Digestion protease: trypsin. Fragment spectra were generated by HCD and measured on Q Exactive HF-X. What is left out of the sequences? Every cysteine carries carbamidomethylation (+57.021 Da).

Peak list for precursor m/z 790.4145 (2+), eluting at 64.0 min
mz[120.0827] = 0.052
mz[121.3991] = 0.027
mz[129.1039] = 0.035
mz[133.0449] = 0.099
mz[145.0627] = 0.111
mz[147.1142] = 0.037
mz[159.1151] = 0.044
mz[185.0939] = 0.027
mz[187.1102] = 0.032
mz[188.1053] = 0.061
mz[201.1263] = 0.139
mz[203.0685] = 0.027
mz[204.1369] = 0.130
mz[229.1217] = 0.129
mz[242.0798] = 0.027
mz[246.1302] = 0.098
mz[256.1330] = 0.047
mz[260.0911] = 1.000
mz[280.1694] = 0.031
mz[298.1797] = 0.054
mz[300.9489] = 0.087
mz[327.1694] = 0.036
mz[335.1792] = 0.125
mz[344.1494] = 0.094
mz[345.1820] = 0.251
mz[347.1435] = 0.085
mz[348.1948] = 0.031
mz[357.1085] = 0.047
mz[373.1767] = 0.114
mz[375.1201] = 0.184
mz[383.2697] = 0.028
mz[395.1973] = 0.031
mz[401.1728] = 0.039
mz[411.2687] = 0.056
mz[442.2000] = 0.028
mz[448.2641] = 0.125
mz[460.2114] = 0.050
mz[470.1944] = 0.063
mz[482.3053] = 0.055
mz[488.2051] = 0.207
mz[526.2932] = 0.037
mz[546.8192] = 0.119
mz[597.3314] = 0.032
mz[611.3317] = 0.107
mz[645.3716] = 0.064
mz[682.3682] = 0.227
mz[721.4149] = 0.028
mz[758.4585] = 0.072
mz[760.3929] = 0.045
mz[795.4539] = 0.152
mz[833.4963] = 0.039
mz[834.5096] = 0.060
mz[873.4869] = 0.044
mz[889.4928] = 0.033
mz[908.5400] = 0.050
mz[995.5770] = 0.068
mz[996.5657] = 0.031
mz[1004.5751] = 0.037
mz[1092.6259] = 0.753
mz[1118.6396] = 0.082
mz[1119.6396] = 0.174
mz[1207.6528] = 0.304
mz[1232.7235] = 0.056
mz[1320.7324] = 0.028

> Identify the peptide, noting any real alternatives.
* SGDIDPSLIAYLMGK | almost certain, 99%

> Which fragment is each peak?
147.1142	y1 +K
204.1369	y2 +G
335.1792	y3 +M
448.2641	y4 +L
611.3317	y5 +Y
682.3682	y6 +A
795.4539	y7 +I
908.5400	y8 +L
995.5770	y9 +S
1092.6259	y10 +P
546.8192	y10(2+)
1207.6528	y11 +D
1320.7324	y12 +I
145.0627	b2 +SG
260.0911	b3 +D
373.1767	b4 +I
488.2051	b5 +D
129.1039	y1-18
187.1102	y2-17
242.0798	b3-18
470.1944	b5-18
345.1820	a4
460.2114	a5
185.0939	int. PS
201.1263	int. SL
229.1217	int. DI
280.1694	int. PSL-18
298.1797	int. PSL
344.1494	int. DID
348.1948	int. IAY
401.1728	int. GDID
411.2687	int. PSLI
482.3053	int. PSLIA
645.3716	int. PSLIAY

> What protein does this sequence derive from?
Acetate kinase (ackA, A0A2R8A1N6, Carnobacterium divergens), residues 241 to 255; it is shared, with other genes numbering 1.

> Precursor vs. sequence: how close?
By calculation the m/z is 790.4054, which means an error of +11.5 ppm.